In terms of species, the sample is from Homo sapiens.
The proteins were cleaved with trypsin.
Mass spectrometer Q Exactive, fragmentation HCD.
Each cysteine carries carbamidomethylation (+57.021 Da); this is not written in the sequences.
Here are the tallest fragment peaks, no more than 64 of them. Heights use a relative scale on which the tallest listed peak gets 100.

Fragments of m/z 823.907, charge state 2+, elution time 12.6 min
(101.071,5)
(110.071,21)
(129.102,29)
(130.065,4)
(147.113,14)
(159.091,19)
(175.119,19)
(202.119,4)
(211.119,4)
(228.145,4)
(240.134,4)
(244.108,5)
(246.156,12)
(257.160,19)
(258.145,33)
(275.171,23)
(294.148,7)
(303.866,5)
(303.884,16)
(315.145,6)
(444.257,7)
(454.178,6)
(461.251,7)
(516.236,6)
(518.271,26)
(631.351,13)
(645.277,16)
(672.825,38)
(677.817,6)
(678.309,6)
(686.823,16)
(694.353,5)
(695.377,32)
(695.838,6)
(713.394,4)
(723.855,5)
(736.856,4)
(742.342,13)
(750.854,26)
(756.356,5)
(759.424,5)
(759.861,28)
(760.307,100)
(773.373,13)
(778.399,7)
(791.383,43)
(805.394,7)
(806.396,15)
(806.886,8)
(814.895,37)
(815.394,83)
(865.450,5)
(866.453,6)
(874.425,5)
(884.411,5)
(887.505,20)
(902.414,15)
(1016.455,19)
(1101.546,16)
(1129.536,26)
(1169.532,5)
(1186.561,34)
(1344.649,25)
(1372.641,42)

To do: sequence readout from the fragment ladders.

The 2+ precursor at m/z 823.907 corresponds to a neutral mass of 1645.799 Da.

The y ladder begins at 19.018 (water plus a proton) and is read from the C-terminus:
y1 147.113: +128.095 = K
y2 275.171: +128.058 = Q
y3 461.251: +186.080 = W
y4 518.271: +57.020 = G
y5 631.351: +113.080 = L/I
Final y -> MH+: 1015.46 = unidentified residues

b ions in order from the N-terminus, measured from a proton (1.007):
b2 228.145: +227.138 = perhaps A + R, or L/I + N, or Q + V (order unknown)
b4 516.236: +288.091 = perhaps C(+57.02) + Q (order unknown)
b5 645.277: +129.041 = E
b6 773.373: +128.096 = K
b7 902.414: +129.041 = E
b8 1016.455: +114.041 = N
b9 1129.536: +113.081 = L/I
b10 1186.561: +57.025 = G
b11 1372.641: +186.080 = W
What remains between the final b ion and the whole peptide (MH+, less water)? 256.16 = perhaps K + Q (order unknown)

From these steps alone: <227.138><288.091>EKENLGWQK. Mass does not tell L from I, so L stands for either.

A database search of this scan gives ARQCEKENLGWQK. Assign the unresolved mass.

AR weighs 227.138, for the gap of 227.138.
QC(+57.02) weighs 288.089, for the gap of 288.091.
Peptide mass: 1645.799 Da (calculated).

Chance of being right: 0.99
Assignments:
- 147.113: y1
- 275.171: y2
- 461.251: y3
- 518.271: y4
- 631.351: y5
- 228.145: b2
- 516.236: b4
- 645.277: b5
- 773.373: b6
- 902.414: b7
- 1016.455: b8
- 1129.536: b9
- 1186.561: b10
- 1372.641: b11
- 686.823: b11++
- 750.854: b12++
- 129.102: y1-H2O
- 257.160: y2-H2O
- 258.145: y2-NH3
- 211.119: b2-NH3
- 884.411: b7-H2O
- 1169.532: b10-NH3
- 677.817: b11-H2O++
- 678.309: b11-NH3++
- 742.342: b12-NH3++
- 1101.546: a9
- 1344.649: a11
- 814.895: precursor-H2O++
- 815.394: precursor-NH3++
- 244.108: int(GW)
- 315.145: int(WQ)
- 101.071: Q immonium
- 159.091: W immonium